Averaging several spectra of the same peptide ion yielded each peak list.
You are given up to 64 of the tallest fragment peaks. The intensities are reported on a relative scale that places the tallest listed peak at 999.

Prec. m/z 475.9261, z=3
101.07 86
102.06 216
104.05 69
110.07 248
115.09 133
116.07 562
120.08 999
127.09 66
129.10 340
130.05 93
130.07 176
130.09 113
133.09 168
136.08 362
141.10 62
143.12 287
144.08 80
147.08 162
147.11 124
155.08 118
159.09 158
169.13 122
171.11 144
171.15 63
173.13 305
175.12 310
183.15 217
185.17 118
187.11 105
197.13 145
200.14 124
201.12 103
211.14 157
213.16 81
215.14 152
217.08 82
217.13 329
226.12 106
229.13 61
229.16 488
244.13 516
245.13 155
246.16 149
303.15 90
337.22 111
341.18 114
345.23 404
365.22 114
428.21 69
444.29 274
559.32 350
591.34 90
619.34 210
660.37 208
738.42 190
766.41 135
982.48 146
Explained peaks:
| m/z | ion |
|---|---|
| 120.08 | imm F |
| 136.08 | imm Y |
| 159.09 | imm W |
| 175.12 | y1 |
| 217.13 | b3²⁺ |
| 229.13 | y2-NH3 |
| 246.16 | y2 |
| 303.15 | b2-NH3 |
| 345.23 | y3 |
| 444.29 | y4 |
| 559.32 | y5 |
| 591.34 | a4 |
| 619.34 | b4 |
| 660.37 | y6 |
| 738.42 | a5 |
| 766.41 | b5 |
| 982.48 | b7 |
Proposed peptide: YRLWFTDVVAR - 0.99
Formula: C68H100N18O16 | Monoisotopic mass: 1424.7565 Da | Explained intensity: 40% | Bond coverage: 8 of 10 | Residues whose order the peaks leave open: Y1-L3

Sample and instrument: Sample source (organism): Escherichia coli. Ions fragmented via HCD.